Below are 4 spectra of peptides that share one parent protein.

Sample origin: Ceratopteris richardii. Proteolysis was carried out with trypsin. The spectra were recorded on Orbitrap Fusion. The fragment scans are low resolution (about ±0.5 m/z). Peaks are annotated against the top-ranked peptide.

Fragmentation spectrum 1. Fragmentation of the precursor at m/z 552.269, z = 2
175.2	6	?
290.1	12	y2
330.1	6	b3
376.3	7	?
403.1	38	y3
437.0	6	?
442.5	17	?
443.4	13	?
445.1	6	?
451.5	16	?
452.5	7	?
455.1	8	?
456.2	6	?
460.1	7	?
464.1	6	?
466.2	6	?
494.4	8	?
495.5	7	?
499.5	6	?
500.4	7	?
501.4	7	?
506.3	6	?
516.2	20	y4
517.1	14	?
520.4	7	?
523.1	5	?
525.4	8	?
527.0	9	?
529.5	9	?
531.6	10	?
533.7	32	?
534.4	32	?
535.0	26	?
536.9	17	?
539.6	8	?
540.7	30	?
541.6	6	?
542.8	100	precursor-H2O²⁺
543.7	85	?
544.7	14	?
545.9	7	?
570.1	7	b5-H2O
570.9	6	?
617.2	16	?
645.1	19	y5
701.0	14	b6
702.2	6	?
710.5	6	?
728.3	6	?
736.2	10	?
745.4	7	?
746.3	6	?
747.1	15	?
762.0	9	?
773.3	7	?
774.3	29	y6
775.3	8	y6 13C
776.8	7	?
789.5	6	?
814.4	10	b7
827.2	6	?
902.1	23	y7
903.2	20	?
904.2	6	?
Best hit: SNQEEILDR
ID confidence: firm

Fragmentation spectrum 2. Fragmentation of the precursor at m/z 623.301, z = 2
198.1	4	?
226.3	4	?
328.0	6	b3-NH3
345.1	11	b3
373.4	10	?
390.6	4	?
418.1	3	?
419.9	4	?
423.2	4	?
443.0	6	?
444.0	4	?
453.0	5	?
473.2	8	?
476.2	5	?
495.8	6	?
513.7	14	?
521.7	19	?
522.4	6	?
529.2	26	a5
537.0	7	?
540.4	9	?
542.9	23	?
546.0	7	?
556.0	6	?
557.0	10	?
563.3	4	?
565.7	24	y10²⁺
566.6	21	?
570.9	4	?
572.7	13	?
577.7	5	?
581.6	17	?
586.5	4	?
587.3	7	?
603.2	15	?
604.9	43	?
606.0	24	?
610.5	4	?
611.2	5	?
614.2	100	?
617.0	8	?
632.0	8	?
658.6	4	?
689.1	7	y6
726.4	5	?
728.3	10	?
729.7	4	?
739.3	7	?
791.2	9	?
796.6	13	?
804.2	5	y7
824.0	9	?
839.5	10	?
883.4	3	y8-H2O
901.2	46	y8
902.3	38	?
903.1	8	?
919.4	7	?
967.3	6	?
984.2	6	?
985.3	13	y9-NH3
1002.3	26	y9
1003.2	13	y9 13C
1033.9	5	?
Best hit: DKTPDGLENEK
ID confidence: firm

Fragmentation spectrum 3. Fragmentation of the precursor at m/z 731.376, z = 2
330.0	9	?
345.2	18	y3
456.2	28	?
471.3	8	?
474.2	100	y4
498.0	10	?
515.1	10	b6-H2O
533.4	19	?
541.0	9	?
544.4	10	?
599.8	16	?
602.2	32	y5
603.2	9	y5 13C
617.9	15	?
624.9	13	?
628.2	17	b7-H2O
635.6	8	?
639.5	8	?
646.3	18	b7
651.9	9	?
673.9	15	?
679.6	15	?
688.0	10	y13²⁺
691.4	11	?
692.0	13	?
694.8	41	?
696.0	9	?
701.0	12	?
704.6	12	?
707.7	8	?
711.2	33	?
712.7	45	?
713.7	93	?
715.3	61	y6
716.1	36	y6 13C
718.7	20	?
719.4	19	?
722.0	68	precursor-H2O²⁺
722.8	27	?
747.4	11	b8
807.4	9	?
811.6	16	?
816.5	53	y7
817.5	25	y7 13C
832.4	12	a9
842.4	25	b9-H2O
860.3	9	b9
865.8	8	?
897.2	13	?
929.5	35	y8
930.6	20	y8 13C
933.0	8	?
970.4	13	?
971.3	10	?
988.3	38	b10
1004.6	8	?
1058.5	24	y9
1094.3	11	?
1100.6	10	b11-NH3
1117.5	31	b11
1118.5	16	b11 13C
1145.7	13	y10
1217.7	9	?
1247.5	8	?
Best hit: SSAASELTLQEPTK
ID confidence: firm

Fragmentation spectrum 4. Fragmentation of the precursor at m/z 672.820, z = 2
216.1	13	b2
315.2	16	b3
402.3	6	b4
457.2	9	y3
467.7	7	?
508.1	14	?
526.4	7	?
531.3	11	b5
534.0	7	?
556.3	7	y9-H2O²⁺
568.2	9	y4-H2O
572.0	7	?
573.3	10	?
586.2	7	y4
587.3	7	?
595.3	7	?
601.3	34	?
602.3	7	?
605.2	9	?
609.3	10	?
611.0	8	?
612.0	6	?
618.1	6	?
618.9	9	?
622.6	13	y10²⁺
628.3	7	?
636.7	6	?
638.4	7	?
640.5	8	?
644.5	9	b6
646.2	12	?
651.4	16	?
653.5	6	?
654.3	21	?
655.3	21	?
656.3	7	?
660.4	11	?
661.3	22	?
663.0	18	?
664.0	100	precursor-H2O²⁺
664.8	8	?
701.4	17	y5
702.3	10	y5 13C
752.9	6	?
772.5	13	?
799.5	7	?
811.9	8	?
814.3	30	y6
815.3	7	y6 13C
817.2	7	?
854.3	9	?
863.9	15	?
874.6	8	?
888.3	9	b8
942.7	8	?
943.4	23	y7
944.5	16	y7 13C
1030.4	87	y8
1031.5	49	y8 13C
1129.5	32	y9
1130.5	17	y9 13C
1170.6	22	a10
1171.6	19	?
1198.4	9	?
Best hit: TNVSEIDEYFK
ID confidence: firm

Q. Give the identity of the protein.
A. Uncharacterized protein (KP509_07G019100, A0A8T2UCG8).